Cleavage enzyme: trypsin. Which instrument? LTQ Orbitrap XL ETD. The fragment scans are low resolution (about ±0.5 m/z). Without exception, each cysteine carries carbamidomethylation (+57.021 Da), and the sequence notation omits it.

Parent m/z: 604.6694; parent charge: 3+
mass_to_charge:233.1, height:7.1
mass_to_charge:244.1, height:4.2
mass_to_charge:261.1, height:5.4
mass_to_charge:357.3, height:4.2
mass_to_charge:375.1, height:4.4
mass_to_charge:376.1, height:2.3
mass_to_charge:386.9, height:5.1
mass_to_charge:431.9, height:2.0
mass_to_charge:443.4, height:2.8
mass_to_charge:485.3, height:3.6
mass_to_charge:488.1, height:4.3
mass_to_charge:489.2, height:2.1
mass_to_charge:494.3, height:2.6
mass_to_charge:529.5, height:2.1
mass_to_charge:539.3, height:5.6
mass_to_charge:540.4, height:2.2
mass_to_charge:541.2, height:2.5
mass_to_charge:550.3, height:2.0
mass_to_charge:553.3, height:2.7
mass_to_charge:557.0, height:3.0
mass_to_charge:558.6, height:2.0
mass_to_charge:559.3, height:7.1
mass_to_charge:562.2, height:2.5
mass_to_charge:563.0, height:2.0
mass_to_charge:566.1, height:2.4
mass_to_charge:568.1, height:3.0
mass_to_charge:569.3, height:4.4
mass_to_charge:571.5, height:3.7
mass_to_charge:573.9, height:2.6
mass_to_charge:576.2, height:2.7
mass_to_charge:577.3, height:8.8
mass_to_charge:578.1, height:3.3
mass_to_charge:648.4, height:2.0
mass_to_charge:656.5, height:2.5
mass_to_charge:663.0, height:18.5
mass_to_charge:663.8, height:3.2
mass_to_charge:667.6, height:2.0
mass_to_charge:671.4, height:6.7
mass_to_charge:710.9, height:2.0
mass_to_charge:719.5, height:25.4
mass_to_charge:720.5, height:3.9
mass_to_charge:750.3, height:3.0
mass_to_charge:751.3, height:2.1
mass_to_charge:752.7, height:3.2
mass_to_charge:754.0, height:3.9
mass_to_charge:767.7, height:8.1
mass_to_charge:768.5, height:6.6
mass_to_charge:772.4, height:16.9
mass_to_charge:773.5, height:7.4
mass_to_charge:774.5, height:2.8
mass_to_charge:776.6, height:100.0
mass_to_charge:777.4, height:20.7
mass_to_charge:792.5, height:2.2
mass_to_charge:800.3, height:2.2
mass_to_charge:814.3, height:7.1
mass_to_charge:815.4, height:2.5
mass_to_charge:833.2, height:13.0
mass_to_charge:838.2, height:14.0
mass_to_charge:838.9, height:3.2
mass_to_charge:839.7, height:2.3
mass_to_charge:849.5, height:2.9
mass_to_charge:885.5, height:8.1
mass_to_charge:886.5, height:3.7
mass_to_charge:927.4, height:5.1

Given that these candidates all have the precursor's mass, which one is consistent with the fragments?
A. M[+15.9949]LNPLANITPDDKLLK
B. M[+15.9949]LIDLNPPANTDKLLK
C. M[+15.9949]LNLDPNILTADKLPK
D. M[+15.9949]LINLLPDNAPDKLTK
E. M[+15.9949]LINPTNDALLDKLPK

Option C. b and y ions matched: 7 for A, 6 for B, 18 for C, 11 for D and 10 for E.

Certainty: very high, 99%
Peak annotations: y14²⁺ 776.6, y13²⁺ or b13-H2O²⁺ 719.5, y12²⁺ 663.0, y7 772.4, y15²⁺ 833.2, y14-H2O²⁺ 767.7, y8 885.5, y7 iso1 773.5, a2 233.1, b7 814.3, y6 671.4, b2 261.1, b8 927.4, b3 375.1, b4 488.1, y3 357.3, y2 244.1, y8 iso1 886.5, y4 485.3, b7 iso1 815.4